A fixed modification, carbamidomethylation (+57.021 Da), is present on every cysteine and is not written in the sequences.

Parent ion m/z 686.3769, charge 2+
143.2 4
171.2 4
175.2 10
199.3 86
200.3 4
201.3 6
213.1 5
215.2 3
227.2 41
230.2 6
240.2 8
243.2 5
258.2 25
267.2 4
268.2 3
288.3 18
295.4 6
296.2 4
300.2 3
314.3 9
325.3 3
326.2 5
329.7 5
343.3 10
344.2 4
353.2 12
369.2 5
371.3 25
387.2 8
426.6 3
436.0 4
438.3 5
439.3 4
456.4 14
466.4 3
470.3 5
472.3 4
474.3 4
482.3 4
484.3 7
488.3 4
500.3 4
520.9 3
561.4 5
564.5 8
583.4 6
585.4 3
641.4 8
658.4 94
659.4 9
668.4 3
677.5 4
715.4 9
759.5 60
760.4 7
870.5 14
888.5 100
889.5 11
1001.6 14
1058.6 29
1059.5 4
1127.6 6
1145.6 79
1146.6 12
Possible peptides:
#1 LLSGIETPSGELR (high)
Modifications: none
Share of listed intensity explained: 80%
Backbone bonds with an ion: 10 of 12
Measured neutral mass: 1370.739 Da
Order not shown by the fragments: G10-E11
Assignments: y1 (175.2) | y2 (288.3) | y4 (474.3) | y5 (561.4) | y6 (658.4) | y6 2+ (329.7) | y7 (759.5) | y8 (888.5) | y9 (1001.6) | y10 (1058.6) | y11 (1145.6) | b2 (227.2) | b3 (314.3) | b4 (371.3) | b5 (484.3) | y6-NH3 (641.4) | y8-H2O (870.5) | y11-H2O (1127.6) | b4-H2O (353.2) | b5-H2O (466.4) | a2 (199.3) | a4 (343.3) | a5 (456.4) | a6 (585.4) | precursor-H2O 2+ (677.5) | y6 isotope (659.4) | y7 isotope (760.4) | y8 isotope (889.5) | y10 isotope (1059.5) | y11 isotope (1146.6)

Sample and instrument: Conditions of this sample: organism: Salmonella enterica serovar Typhimurium; material: cells; medium: M9CA medium with glucose. Proteins were proteolysed with trypsin. The instrument used was Orbitrap Fusion Lumos. Fragment tolerance: 0.5 m/z.